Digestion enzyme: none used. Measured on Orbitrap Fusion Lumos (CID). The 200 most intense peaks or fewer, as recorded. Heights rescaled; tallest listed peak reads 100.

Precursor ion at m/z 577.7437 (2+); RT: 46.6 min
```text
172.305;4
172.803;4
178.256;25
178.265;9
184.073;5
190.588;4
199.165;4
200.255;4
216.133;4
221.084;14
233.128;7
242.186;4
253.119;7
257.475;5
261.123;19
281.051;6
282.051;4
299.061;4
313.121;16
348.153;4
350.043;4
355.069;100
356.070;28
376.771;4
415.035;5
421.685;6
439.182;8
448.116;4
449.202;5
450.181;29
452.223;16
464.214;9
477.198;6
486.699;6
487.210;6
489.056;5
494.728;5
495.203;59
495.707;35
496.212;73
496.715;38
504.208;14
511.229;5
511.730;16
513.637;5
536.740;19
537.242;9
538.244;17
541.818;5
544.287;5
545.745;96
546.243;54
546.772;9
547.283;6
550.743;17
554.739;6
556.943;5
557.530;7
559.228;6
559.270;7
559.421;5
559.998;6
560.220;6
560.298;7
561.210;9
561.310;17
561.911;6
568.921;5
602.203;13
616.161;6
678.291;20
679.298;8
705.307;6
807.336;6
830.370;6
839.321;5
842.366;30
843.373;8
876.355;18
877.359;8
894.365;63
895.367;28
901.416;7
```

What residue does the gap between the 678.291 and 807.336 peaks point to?
The step is 129.045; glutamate (E) has residue mass 129.043 and matches it.

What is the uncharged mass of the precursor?
In daltons, 1153.473, from (m/z − 1.00728) × 2.

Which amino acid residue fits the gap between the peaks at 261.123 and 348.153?
Observed 87.030, residue mass 87.032, matched to serine (S).

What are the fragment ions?
y2 at 313.121, y3 at 450.181, y5 at 678.291, y6 at 807.336, y7 at 894.365, y8++ at 496.212, b2 at 261.123, b3 at 348.153, b4 at 477.198, b6 at 705.307, b7 at 842.366, b7++ at 421.685, b8++ at 495.203, y4-H2O at 561.210, y7-CH4SO at 830.370, y7-H2O at 876.355, y8-CH4SO++ at 464.214, y8-H2O++ at 487.210, a2 at 233.128, a4 at 449.202, precursor-CH4SO++ at 545.745, int. PSEVEH at 679.298, b8++ M+1 at 495.707, y8++ M+1 at 496.715, precursor-CH4SO++ M+1 at 546.243, b7 M+1 at 843.373, y7-H2O M+1 at 877.359, y7 M+1 at 895.367

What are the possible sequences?
- YPSEVEHM(ox)F	secure

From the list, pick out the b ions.
b2, b3, b4, b6, b7 and b8.

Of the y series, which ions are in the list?
y2, y3, y5, y6, y7 and y8.

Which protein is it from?
Placenta growth factor (PGF, P49763), residues 65 to 73.

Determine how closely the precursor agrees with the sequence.
From the calculated m/z, 577.7448, an error of -1.9 ppm follows.